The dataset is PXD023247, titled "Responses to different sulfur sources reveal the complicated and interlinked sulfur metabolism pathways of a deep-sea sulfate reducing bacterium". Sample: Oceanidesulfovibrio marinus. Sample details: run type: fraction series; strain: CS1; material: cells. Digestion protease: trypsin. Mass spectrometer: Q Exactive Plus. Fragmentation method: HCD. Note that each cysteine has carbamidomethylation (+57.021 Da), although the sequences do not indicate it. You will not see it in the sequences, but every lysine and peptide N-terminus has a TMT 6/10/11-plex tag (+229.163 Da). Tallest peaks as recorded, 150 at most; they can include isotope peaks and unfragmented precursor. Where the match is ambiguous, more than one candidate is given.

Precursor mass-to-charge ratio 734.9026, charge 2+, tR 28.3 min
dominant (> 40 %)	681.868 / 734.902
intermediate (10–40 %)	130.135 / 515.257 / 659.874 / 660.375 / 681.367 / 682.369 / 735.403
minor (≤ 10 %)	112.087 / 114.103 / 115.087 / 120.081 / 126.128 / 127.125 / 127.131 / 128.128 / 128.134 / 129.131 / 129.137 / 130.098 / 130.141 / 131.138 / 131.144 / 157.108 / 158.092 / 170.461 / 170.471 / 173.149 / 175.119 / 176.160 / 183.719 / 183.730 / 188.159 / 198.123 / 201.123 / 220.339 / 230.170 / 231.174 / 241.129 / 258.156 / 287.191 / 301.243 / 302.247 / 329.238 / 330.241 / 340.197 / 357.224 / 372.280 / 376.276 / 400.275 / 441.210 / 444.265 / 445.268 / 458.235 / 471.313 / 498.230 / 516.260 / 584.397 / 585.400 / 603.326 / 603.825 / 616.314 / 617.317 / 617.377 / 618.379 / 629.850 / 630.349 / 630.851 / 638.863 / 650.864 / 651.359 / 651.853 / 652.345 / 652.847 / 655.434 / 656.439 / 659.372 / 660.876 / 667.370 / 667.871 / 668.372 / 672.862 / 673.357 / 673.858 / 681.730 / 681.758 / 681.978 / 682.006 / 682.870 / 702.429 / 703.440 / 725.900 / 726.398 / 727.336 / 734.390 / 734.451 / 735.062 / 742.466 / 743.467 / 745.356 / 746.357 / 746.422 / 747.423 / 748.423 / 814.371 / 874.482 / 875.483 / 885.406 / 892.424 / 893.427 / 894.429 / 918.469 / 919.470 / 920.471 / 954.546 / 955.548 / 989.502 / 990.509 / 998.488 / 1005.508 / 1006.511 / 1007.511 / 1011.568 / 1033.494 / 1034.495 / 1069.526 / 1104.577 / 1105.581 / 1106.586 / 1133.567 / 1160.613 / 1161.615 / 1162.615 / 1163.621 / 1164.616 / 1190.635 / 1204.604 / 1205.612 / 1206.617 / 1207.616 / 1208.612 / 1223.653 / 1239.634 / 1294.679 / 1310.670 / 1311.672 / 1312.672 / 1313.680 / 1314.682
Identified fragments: y1 +R at 175.12 | y4 +PGE at 458.24 | y5 +G at 515.26 | y7 +PD at 727.34 | y8 +S at 814.37 | y9 +A at 885.41 | y10 +L at 998.49 | y11 +A at 1069.53 | b1 +G at 287.19 | b2 +L at 400.28 | b3 +A at 471.31 | b4 +L at 584.40 | b5 +A at 655.43 | b6 +S at 742.47 | b8 +PD at 954.55 | b9 +G at 1011.57 | b12 +PGE at 1294.68 | y1-H2O at 157.11 | y1-NH3 at 158.09 | y4-NH3 at 441.21 | y5-NH3 at 498.23 | a2 at 372.28 | p-H2O^2 at 725.90 | p^2 at 734.90 | immonium R-NH3 at 112.09 | intact tag at 230.17 | reporter at 126.13 | reporter at 127.13 | reporter at 127.13 | reporter at 128.13 | reporter at 128.13 | reporter at 129.13 | reporter at 129.14 | reporter at 130.14 | reporter at 130.14 | reporter at 131.14 | reporter at 131.14 | intact tag M+1 at 231.17 | y5 M+1 at 516.26 | b4 M+1 at 585.40 | b5 M+1 at 656.44 | p-H2O^2 M+1 at 726.40 | p^2 M+1 at 735.40 | b6 M+1 at 743.47 | b8 M+1 at 955.55
Sequence: GLALASPDGPGER
Probability correct: 99%
PTMs: only the fixed ones
Molecular formula: C60[13C]4H106N17[15N]O21
Calculated mass: 1467.7884 Da
Share of listed intensity explained: 40%
Protein: Aminotransferase class V-fold PLP-dependent enzyme (DQK91_08490, A0A6P1ZHF9)
Position in protein: 314-326
Neutral mass: 1467.791 Da
Order not fixed by the main ion series: P7-D8, P10-E12